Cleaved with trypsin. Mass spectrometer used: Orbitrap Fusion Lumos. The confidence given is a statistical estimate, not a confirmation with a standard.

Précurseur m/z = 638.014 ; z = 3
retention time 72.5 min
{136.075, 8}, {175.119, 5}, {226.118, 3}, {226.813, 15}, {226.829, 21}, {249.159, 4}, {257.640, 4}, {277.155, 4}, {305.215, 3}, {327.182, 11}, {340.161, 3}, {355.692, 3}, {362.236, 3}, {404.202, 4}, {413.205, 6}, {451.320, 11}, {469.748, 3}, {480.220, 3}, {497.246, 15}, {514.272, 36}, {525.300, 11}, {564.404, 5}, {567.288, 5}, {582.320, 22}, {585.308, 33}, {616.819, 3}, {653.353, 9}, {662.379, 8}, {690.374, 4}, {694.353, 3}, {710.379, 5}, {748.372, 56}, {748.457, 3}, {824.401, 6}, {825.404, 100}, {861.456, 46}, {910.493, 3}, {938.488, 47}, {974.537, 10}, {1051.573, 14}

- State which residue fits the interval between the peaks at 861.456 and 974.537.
  Taking the difference yields 113.081, in agreement with leucine or isoleucine (L/I), residue mass 113.084.

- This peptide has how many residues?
  15 residues in total.

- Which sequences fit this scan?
  1. [+304.2071]-GYGAGDLILYAPQNR (prob. 99%)

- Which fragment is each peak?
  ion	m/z
b6	825.404
y6	748.372
b7	938.488
y7	861.456
y4	514.272
y5	585.308
b3	582.320
y4-NH3	497.246
b8	1051.573
b2	525.300
y8	974.537
b4	653.353
Imm-Y	136.075
y1	175.119
b5	710.379
int LY-CO	249.159
y4++	257.640
int LY	277.155
a7	910.493
b1	362.236
tag ion	305.215
int PQN	340.161
int PQ	226.118

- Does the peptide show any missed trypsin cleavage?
  Count: 0.

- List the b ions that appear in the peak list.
  b1, b2, b3, b4, b5, b6, b7 and b8.